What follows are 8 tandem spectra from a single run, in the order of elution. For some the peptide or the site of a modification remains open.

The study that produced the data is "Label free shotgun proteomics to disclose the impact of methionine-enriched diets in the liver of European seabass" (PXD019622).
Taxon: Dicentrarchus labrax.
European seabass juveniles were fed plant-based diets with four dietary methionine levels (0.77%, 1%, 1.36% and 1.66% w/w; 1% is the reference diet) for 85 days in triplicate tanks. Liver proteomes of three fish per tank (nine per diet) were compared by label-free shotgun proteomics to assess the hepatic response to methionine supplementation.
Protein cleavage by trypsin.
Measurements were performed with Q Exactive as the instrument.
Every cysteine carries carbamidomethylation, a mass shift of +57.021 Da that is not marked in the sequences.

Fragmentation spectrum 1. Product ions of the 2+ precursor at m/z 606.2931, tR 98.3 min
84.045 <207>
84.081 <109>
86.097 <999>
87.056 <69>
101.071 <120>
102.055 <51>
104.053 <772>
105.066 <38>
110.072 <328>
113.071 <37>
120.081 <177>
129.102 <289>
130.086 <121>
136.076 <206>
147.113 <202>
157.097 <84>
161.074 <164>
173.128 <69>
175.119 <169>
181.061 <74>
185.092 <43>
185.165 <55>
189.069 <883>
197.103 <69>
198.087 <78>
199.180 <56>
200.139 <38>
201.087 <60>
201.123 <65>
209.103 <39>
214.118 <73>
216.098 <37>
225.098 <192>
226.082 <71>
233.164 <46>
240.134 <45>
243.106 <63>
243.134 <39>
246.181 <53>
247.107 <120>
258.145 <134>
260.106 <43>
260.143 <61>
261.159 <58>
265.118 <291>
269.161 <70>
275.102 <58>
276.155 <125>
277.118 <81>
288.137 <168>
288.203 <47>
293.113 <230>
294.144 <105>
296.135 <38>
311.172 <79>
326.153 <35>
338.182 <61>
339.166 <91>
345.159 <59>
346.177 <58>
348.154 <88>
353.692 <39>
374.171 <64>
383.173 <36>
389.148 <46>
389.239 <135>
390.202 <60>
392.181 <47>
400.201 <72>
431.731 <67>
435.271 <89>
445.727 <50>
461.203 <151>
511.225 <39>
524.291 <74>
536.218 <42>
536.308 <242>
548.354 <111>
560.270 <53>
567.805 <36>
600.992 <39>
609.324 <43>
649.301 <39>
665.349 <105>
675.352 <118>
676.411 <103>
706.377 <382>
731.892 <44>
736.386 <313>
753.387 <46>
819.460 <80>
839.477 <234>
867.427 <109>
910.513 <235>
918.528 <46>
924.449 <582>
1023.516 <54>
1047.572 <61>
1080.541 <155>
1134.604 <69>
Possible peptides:
1. MGVGMAEFLEK | 99%
Protein's organism: Dicentrarchus labrax
Precursor neutral mass: 1210.572 Da
Stretches of unproven order: none
Labelled peaks:
- imm. E-18, 84.045
- imm. K-17, 84.081
- imm. L/I, 86.097
- imm. E, 102.055
- imm. M, 104.053
- imm. F, 120.081
- y1-18, 129.102
- y1-17, 130.086
- y1, 147.113
- GV internal, 157.097
- a2, 161.074
- b2, 189.069
- AE internal, 201.087
- GVG internal, 214.118
- FL-28 internal, 233.164
- LE internal, 243.134
- y2-18, 258.145
- GMA internal, 260.106
- a3, 260.143
- FL internal, 261.159
- y2, 276.155
- EF internal, 277.118
- b3, 288.137
- b4, 345.159
- AEF internal, 348.154
- GMAE internal, 389.148
- y3, 389.239
- EFL internal, 390.202
- y4, 536.308
- y5, 665.349
- y6, 736.386
- y7, 867.427
- y8, 924.449
- y9, 1023.516
- y10, 1080.541
Another precursor seems to contribute: EYVLPSFEVK [z=2] - y2 246.181, b2 293.113, b3 392.181, y5 609.324, y6 706.377, y7 819.460, y8 918.528

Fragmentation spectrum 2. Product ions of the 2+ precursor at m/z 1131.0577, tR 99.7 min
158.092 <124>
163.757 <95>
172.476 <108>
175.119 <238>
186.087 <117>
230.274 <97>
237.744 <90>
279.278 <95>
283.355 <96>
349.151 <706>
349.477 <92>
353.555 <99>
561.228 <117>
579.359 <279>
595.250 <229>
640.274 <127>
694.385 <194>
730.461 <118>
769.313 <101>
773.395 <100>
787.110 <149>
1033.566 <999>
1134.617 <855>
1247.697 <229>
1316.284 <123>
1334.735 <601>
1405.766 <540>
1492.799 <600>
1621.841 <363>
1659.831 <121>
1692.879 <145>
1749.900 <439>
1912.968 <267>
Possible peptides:
1. NAYYGAESASITPLEDLYKR | 99%
Precursor neutral mass: 2260.101 Da
Stretches of unproven order: N1-A2, P13-E15, L17-K19
Labelled peaks:
- a2, 158.092
- y1, 175.119
- b2, 186.087
- b3, 349.151
- y4, 579.359
- b6, 640.274
- y5, 694.385
- b7, 769.313
- y8, 1033.566
- y9, 1134.617
- y10, 1247.697
- y11, 1334.735
- y12, 1405.766
- y13, 1492.799
- y14, 1621.841
- y15, 1692.879
- y16, 1749.900
- y17, 1912.968

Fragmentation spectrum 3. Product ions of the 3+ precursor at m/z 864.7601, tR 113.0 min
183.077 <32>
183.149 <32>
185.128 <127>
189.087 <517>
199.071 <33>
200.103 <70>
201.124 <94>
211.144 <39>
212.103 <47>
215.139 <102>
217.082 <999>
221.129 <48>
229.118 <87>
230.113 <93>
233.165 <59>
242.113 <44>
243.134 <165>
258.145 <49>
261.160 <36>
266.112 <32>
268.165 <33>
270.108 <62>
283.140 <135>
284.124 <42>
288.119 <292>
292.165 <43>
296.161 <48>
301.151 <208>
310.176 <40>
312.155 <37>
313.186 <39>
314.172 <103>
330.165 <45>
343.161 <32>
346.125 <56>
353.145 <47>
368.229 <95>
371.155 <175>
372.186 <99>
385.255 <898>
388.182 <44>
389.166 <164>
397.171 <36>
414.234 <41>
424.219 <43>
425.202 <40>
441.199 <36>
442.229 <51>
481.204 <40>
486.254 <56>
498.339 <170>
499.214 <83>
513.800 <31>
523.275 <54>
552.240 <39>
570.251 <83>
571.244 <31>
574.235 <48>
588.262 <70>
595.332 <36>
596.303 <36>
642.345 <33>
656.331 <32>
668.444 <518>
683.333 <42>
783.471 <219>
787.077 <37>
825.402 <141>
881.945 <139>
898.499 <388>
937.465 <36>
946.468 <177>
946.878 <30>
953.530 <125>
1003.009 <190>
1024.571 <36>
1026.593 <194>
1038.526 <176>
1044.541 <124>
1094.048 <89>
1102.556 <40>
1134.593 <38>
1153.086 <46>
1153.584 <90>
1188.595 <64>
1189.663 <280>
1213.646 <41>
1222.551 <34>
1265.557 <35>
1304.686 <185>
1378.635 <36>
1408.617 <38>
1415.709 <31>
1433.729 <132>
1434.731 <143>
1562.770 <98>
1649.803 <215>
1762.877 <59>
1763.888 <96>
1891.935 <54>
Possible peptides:
1. SEATQALELSEEDYKDDGLIPLR | 99%
Protein's organism: Dicentrarchus labrax
Precursor neutral mass: 2591.258 Da
Stretches of unproven order: S1-E2, G18-L19, P21-R23
Labelled peaks:
- IP-28 internal, 183.149
- AL internal, 185.128
- a2, 189.087
- b2-18, 199.071
- QA internal, 200.103
- LS internal, 201.124
- IP internal, 211.144
- TQ-18 internal, 212.103
- LE-28 internal, 215.139
- b2, 217.082
- TQ internal, 230.113
- LE internal, 243.134
- b3-18, 270.108
- ATQ-18 internal, 283.140
- b3, 288.119
- YK internal, 292.165
- ALE-18 internal, 296.161
- ATQ internal, 301.151
- ELS-18 internal, 312.155
- QAL internal, 313.186
- ALE internal, 314.172
- ELS internal, 330.165
- SEE internal, 346.125
- y3-17, 368.229
- b4-18, 371.155
- ATQA internal, 372.186
- y3, 385.255
- b4, 389.166
- TQAL internal, 414.234
- QALE internal, 442.229
- y4, 498.339
- b5-18, 499.214
- y9^2, 513.800
- b6-18, 570.251
- b6, 588.262
- y10^2, 595.332
- y6, 668.444
- b7-18, 683.333
- y7, 783.471
- y14^2, 825.402
- y15^2, 881.945
- y8, 898.499
- y16-18^2, 937.465
- y16^2, 946.468
- y17^2, 1003.009
- y9, 1026.593
- y18^2, 1038.526
- y19-17^2, 1094.048
- y19^2, 1102.556
- y20^2, 1153.086
- y20^2 13C, 1153.584
- y21^2, 1188.595
- y10, 1189.663
- y11, 1304.686
- y12-18, 1415.709
- y12, 1433.729
- y12 13C, 1434.731
- y13, 1562.770
- y14, 1649.803
- y15, 1762.877
- y15 13C, 1763.888
- y16, 1891.935

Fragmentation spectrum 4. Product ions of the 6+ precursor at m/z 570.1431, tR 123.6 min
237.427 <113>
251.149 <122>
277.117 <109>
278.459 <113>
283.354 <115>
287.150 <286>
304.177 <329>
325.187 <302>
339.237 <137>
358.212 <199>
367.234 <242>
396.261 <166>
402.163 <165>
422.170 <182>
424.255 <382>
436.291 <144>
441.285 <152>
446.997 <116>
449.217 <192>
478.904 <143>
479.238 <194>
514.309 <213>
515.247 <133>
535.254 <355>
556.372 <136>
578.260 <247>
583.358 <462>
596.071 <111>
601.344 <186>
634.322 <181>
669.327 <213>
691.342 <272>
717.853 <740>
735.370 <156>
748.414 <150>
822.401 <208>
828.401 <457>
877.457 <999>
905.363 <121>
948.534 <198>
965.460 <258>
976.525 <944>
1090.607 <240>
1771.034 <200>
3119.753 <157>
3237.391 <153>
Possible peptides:
1. FRPLSFEVPKPLFPVAGVPMLQHHIEACAK | 90%
Protein's organism: Dicentrarchus labrax
Precursor neutral mass: 3414.815 Da
Stretches of unproven order: F1-R2, P3-L4, P9-V18, M20-Q22, A27-K30
Labelled peaks:
- HI internal, 251.149
- FE internal, 277.117
- b2-17, 287.150
- b2, 304.177
- PVAG internal, 325.187
- KPL internal, 339.237
- PLF internal, 358.212
- PVAGV internal, 424.255
- PKPL internal, 436.291
- y4, 449.217
- y12^3, 478.904
- y12^3 13C, 479.238
- b4, 514.309
- y5, 578.260
- PKPLF internal, 583.358
- b5, 601.344
- y11^2, 669.327
- y6, 691.342
- y12^2, 717.853
- b6, 748.414
- y7, 828.401
- b7, 877.457
- a8, 948.534
- y8, 965.460
- b8, 976.525

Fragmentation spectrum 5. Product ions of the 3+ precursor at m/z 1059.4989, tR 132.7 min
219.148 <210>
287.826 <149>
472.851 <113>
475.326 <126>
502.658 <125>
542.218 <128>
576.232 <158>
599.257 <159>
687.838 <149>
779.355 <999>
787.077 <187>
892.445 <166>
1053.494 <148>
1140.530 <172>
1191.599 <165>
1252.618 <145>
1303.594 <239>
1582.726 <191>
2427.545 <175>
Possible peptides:
1. VFVHGDELENYYKEFDADILPSEFDGK | 60%
2. none of these | 40%
Precursor neutral mass: 3175.475 Da
Labelled peaks:
- a2, 219.148
- PSEFD internal, 576.232
- y7, 779.355
- y8, 892.445
- precursor-18^3, 1053.494
- b10, 1140.530
- b11, 1303.594
- y14, 1582.726

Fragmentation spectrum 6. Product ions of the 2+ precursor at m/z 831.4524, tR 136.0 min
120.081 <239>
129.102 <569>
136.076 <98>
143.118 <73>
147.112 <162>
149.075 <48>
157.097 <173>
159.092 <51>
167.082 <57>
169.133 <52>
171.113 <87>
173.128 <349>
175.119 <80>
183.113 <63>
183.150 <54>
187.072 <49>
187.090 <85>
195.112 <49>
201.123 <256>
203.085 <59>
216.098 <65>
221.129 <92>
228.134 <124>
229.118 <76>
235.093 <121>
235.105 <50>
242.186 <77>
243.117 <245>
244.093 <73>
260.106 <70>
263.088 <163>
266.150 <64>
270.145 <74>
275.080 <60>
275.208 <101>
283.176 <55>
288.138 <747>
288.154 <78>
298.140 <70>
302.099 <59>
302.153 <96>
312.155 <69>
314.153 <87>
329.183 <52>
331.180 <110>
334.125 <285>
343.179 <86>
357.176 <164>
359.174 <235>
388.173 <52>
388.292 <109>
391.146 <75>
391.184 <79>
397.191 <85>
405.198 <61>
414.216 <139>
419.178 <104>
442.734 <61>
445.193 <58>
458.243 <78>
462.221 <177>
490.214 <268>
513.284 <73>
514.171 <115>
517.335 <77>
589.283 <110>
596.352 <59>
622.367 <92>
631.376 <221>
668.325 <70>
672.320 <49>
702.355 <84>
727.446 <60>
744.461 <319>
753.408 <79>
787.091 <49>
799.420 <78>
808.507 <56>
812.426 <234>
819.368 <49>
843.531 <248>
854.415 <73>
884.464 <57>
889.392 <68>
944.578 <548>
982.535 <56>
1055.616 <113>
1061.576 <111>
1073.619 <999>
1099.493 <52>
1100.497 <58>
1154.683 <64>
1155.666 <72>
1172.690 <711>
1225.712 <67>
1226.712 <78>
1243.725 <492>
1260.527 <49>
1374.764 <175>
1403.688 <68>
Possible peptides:
1. GVMMAVETVINELKK | 99%
Protein's organism: Dicentrarchus labrax
Precursor neutral mass: 1660.890 Da
Stretches of unproven order: G1-V2
Labelled peaks:
- a2, 129.102
- AV-28 internal, 143.118
- y1, 147.112
- b2, 157.097
- AV internal, 171.113
- TV-28 internal, 173.128
- TV-18 internal, 183.113
- TV internal, 201.123
- MA internal, 203.085
- NE-28 internal, 216.098
- IN internal, 228.134
- VE internal, 229.118
- MM-28 internal, 235.093
- LK internal, 242.186
- NE internal, 244.093
- MM internal, 263.088
- y2, 275.208
- b3, 288.138
- MAV internal, 302.153
- MMA internal, 334.125
- INE internal, 357.176
- y3, 388.292
- a4, 391.184
- b4, 419.178
- a5, 462.221
- b5, 490.214
- y4, 517.335
- b6, 589.283
- y11^2, 622.367
- y5, 631.376
- y6, 744.461
- y13^2, 753.408
- b8, 819.368
- y7, 843.531
- y8, 944.578
- y9-18, 1055.616
- y9, 1073.619
- y10-18, 1154.683
- y10-17, 1155.666
- y10, 1172.690
- y11-18, 1225.712
- y11-18 13C, 1226.712
- y11, 1243.725
- y12, 1374.764

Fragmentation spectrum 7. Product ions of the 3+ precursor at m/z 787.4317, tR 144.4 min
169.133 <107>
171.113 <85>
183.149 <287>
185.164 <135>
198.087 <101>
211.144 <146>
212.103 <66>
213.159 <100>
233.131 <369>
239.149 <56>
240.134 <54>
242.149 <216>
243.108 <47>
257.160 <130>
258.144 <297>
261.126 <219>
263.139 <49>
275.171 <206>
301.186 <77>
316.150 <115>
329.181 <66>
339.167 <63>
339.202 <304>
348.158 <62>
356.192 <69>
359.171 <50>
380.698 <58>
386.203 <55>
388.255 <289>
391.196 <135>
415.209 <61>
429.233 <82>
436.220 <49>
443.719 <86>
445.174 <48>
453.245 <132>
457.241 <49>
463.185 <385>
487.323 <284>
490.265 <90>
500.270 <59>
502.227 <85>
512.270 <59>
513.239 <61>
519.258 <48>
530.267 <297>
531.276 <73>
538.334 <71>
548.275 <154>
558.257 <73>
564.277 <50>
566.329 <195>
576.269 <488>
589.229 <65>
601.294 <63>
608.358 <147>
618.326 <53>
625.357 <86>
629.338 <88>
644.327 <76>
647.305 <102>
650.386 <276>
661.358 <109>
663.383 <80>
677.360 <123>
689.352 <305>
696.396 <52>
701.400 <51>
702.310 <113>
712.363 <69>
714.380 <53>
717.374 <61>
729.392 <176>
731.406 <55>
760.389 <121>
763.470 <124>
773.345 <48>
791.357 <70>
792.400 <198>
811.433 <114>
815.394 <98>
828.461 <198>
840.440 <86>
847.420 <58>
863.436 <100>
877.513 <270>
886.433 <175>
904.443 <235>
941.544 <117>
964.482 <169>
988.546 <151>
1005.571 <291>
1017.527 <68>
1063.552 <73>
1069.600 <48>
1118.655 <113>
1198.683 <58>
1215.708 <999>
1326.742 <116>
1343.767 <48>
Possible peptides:
1. M(+15.99)ISDLIASGIQPLQNLYVIQK | 99%
Protein's organism: Dicentrarchus labrax
Precursor neutral mass: 2359.273 Da
Stretches of unproven order: M1-I2, Q20-K21
Labelled peaks:
- GI internal, 171.113
- PL-28 internal, 183.149
- VI-28 internal, 185.164
- PL internal, 211.144
- VI internal, 213.159
- a2, 233.131
- IQ internal, 242.149
- QN internal, 243.108
- y2-18, 257.160
- y2-17, 258.144
- b2, 261.126
- YV internal, 263.139
- y2, 275.171
- ISD internal, 316.150
- IASG internal, 329.181
- IQP internal, 339.202
- b3, 348.158
- LQN internal, 356.192
- SGIQ internal, 386.203
- y3, 388.255
- NLY internal, 391.196
- ISDL internal, 429.233
- b4-18, 445.174
- PLQN internal, 453.245
- b4, 463.185
- y4, 487.323
- NLYV internal, 490.265
- b5-64, 512.270
- QNLY internal, 519.258
- a5, 548.275
- b5-18, 558.257
- PLQNL internal, 566.329
- b5, 576.269
- y10^2, 608.358
- b6-64, 625.357
- y5, 650.386
- a6, 661.358
- b6, 689.352
- b7-64, 696.396
- PLQNLY internal, 729.392
- b7, 760.389
- y6, 763.470
- b9-64, 840.440
- b8, 847.420
- y7, 877.513
- b9-18, 886.433
- b9, 904.443
- y8-17, 988.546
- y8, 1005.571
- b10, 1017.527
- y9, 1118.655
- y10-17, 1198.683
- y10, 1215.708
- y11-17, 1326.742
- y11, 1343.767

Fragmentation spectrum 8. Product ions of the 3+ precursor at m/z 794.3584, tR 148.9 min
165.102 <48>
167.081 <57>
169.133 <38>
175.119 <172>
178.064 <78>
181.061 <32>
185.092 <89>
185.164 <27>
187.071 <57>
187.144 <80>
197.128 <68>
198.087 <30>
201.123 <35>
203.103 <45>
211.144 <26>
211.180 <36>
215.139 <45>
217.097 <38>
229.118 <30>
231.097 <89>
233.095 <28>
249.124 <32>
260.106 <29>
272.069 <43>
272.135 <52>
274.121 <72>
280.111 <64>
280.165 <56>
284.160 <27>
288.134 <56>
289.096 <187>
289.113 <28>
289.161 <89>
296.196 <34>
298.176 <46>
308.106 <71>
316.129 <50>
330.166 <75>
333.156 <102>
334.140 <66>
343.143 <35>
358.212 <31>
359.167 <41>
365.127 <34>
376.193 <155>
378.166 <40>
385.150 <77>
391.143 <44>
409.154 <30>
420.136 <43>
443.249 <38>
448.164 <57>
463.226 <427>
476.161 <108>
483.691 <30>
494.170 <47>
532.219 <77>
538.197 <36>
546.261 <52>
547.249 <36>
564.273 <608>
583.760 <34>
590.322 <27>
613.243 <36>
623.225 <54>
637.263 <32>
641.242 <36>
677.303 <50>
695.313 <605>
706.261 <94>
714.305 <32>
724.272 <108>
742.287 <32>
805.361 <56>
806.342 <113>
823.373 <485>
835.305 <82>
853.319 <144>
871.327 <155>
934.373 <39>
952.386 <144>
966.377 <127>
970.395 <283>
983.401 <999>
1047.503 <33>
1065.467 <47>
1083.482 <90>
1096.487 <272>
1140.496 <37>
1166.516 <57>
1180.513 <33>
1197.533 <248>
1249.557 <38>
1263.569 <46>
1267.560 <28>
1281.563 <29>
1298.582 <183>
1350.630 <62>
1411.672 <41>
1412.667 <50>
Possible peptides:
1. EGFCFTEVLTTLCQMTSSNR | 99%
Protein's organism: Dicentrarchus labrax
Precursor neutral mass: 2380.053 Da
Stretches of unproven order: E1-G2
Labelled peaks:
- y1, 175.119
- TT-18 internal, 185.092
- b2, 187.071
- LT-28 internal, 187.144
- LT-18 internal, 197.128
- EV-28 internal, 201.123
- TT internal, 203.103
- LT internal, 215.139
- EV internal, 229.118
- TE internal, 231.097
- MT internal, 233.095
- FT internal, 249.124
- QM internal, 260.106
- y2-17, 272.135
- LC internal, 274.121
- FC-28 internal, 280.111
- CQ internal, 289.096
- SSN internal, 289.113
- y2, 289.161
- FC internal, 308.106
- b3-18, 316.129
- TEV internal, 330.166
- b3, 334.140
- y3-17, 359.167
- GFC internal, 365.127
- y3, 376.193
- FTE internal, 378.166
- CFT-18 internal, 391.143
- CFT internal, 409.154
- CQM internal, 420.136
- TEVL internal, 443.249
- y4, 463.226
- b4-18, 476.161
- y8-17^2, 483.691
- b4, 494.170
- CFTE internal, 538.197
- y5-18, 546.261
- y5-17, 547.249
- y5, 564.273
- a5, 613.243
- b5-18, 623.225
- b5, 641.242
- y6-18, 677.303
- y6, 695.313
- b6-18, 724.272
- b6, 742.287
- y7-18, 805.361
- y7-17, 806.342
- y7, 823.373
- b7-18, 853.319
- b7, 871.327
- b8-18, 952.386
- y8-17, 966.377
- b8, 970.395
- y8, 983.401
- b9-18, 1065.467
- b9, 1083.482
- y9, 1096.487
- b10-18, 1166.516
- y10-17, 1180.513
- y10, 1197.533
- b11-18, 1267.560
- y11-17, 1281.563
- y11, 1298.582
- y12, 1411.672
- y12 13C, 1412.667